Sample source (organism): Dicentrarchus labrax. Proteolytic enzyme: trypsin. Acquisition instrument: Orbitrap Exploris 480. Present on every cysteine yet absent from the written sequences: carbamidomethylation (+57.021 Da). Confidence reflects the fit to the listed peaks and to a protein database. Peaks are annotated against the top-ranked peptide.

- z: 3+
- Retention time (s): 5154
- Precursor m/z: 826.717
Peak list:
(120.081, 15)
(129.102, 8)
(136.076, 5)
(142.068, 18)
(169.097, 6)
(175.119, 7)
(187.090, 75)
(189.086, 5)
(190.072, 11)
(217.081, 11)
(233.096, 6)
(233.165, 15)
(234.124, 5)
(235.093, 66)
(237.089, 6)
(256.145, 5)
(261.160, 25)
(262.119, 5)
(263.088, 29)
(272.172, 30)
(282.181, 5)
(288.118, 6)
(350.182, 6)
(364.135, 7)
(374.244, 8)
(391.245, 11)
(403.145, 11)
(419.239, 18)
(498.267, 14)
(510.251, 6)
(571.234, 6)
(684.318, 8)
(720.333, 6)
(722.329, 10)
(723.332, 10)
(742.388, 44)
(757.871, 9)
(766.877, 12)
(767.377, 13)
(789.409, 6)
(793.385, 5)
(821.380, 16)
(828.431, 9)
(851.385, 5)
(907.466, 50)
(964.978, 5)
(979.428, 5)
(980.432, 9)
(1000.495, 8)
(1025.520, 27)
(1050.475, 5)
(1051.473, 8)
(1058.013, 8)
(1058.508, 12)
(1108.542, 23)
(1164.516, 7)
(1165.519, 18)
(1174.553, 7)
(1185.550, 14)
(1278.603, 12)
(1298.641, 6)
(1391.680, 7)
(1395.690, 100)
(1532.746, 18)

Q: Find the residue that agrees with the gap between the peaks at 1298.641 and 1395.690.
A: Subtraction gives 97.049, which matches the residue mass of proline (P) (97.053).

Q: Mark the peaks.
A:
mz,ion
1395.690,y11
235.093,a2
907.466,y15^2+
742.388,y6
272.172,y2
263.088,b2
1025.520,y8
1108.542,y19^2+
419.239,PALH internal
1532.746,y12
120.081,immonium F
1185.550,y9
498.267,y4
767.377,y12^2+ 13C
766.877,y12^2+
1058.508,y18^2+ 13C
403.145,TDAD internal
217.081,TD internal
757.871,y12-H2O^2+
1058.013,y18^2+
1000.495,y17^2+
175.119,y1
364.135,b3
288.118,TDA internal
233.096,MT internal
169.097,PA internal
1298.641,y10
964.978,y16^2+
189.086,TD-CO internal
282.181,PAL internal

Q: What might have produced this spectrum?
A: MMTDADPALHPICPWPFPEPR, probability 0.99

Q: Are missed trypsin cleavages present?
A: Zero.